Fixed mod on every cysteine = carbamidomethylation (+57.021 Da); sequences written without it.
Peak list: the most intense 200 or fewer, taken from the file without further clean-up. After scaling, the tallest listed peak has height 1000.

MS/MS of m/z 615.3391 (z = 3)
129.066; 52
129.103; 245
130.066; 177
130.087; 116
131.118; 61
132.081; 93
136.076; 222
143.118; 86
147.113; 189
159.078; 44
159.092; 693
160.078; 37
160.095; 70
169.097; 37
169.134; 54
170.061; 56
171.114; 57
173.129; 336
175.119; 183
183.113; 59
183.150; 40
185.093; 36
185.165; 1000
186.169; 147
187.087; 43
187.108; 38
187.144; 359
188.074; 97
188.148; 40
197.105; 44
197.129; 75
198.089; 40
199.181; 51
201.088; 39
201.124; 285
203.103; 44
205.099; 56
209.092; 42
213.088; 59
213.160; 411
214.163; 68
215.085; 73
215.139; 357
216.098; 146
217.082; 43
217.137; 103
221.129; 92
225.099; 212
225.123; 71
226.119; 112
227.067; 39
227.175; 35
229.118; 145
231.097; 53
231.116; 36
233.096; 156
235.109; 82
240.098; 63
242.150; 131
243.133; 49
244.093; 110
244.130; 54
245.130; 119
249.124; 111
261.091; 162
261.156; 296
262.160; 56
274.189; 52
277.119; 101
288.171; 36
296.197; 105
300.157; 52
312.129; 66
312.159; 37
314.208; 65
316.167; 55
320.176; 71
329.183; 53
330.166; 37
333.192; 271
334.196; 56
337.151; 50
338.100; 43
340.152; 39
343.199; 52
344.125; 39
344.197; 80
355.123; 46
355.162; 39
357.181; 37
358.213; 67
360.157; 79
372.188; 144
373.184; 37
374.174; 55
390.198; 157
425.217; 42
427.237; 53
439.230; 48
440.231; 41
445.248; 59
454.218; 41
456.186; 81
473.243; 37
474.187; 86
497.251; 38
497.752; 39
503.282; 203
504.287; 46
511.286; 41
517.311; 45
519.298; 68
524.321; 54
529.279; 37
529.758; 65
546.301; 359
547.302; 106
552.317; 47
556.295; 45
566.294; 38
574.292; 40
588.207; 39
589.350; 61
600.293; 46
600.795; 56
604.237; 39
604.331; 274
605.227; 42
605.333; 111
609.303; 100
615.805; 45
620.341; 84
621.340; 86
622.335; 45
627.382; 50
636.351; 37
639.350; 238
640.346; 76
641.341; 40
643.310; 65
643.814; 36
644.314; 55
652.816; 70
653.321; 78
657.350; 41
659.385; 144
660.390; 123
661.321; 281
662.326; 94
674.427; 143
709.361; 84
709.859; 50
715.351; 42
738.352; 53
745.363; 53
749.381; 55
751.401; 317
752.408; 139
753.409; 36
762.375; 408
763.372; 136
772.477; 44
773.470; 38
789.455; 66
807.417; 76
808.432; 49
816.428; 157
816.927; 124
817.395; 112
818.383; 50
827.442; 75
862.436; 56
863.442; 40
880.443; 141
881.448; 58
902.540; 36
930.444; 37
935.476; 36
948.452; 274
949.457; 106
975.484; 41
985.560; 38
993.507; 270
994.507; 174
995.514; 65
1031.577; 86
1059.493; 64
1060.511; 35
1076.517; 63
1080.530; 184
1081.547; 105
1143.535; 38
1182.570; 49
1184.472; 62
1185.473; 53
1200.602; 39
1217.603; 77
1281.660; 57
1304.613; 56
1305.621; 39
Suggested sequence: LVTLLSHSPFETSVWK
Chance of being right: 0.99
Alternative assignments: none found
PTMs: none
Chemical formula: C87H134N20O24
Precursor error: +4.1 ppm
Explained intensity: 30%
Bond coverage: 12 of 15
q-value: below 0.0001
Marked peaks: 129.103 is y_1-H2O, 130.087 is y_1-NH3, 147.113 is y_1, 159.092 is imm(W), 160.095 is imm(W) isotope, 185.165 is a_2, 186.169 is a_2 isotope, 213.160 is b_2, 214.163 is b_2 isotope, 296.197 is b_3-H2O, 312.129 is SHS internal, 314.208 is b_3, 316.167 is y_2-NH3, 333.192 is y_2, 334.196 is y_2 isotope, 374.174 is PFE internal, 425.217 is LSHS internal, 497.251 is y_8²⁺, 497.752 is y_8²⁺ isotope, 519.298 is y_4, 600.293 is y_10-H2O²⁺, 600.795 is y_10-NH3²⁺, 609.303 is y_10²⁺, 620.341 is y_5, 652.816 is y_11²⁺, 653.321 is y_11²⁺ isotope, 661.321 is PFETSV internal, 662.326 is PFETSV internal isotope, 709.361 is y_12²⁺, 709.859 is y_12²⁺ isotope, 749.381 is y_6, 807.417 is y_14-H2O²⁺, 816.428 is y_14²⁺, 816.927 is y_14²⁺ isotope, 975.484 is y_8-H2O, 993.507 is y_8, 994.507 is y_8 isotope, 995.514 is y_8 2nd isotope, 1080.530 is y_9, 1217.603 is y_10

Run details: Protease used: trypsin. Fragmentation used: HCD.